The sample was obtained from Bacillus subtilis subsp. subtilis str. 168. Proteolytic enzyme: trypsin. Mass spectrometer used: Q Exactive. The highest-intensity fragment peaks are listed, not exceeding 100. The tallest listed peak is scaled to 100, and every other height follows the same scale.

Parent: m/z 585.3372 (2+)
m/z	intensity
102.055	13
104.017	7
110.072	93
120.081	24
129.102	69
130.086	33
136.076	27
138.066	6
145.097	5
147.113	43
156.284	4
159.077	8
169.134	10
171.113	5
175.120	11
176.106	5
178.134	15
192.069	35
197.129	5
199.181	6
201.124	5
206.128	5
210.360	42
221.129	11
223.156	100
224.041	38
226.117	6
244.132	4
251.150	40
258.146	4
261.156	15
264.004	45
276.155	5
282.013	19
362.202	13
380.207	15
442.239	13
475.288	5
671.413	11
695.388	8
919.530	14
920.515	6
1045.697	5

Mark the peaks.
imm H at 110.072 | imm F at 120.081 | y1-18 at 129.102 | y1-17 at 130.086 | y1 at 147.113 | internal-PV-28 at 169.134 | internal-PV at 197.129 | a2 at 223.156 | y2-17 at 244.132 | b2 at 251.150 | y2 at 261.156 | y3 at 362.202 | b3-18 at 380.207 | y4 at 475.288 | y6 at 671.413 | b6 at 695.388 | y8 at 919.530

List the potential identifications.
- HIFTPVLTNK, 99%

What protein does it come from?
Multidrug-efflux transporter 1 regulator (bmrR, P39075), residues 189 to 198.

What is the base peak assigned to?
The annotation at m/z 223.156 is a2, which stands for the first 2 residues (HI), charge 1+, minus CO.

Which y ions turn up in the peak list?
y1, y2, y3, y4, y6 and y8.